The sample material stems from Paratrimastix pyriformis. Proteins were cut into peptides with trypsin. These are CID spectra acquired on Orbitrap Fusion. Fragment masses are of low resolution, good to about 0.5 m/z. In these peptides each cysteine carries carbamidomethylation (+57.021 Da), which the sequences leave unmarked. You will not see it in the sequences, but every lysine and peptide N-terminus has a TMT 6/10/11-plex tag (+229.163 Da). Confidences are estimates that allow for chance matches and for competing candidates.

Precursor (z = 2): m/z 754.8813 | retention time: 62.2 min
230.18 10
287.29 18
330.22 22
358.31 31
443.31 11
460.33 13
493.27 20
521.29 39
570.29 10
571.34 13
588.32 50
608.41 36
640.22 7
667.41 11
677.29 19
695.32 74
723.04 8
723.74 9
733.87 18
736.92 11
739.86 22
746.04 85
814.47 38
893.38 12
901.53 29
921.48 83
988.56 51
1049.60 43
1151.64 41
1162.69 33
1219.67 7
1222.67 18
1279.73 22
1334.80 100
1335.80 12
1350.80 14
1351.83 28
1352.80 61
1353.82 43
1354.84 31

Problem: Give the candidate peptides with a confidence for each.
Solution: GAYSSPEQLGDR [0.99]

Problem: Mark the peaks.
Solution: y4 (460.33); y5 (588.32); y7 (814.47); y8 (901.53); y9 (988.56); y10 (1151.64); y11 (1222.67); b1 (287.29); b2 (358.31); b3 (521.29); b4 (608.41); b5 (695.32); b7 (921.48); b8 (1049.60); b9 (1162.69); b10 (1219.67); b11 (1334.80); y4-NH3 (443.31); y5-H2O (570.29); y5-NH3 (571.34); b5-H2O (677.29); a3 (493.27); a5 (667.41); a2 or y3-NH3 (330.22); prec-H2O++ (746.04); b11 isotope (1335.80)

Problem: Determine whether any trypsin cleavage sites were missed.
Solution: No, none.

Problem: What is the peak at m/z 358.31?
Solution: Assignment for m/z 358.31: b2, i.e. the first 2 residues (GA), charge 1+.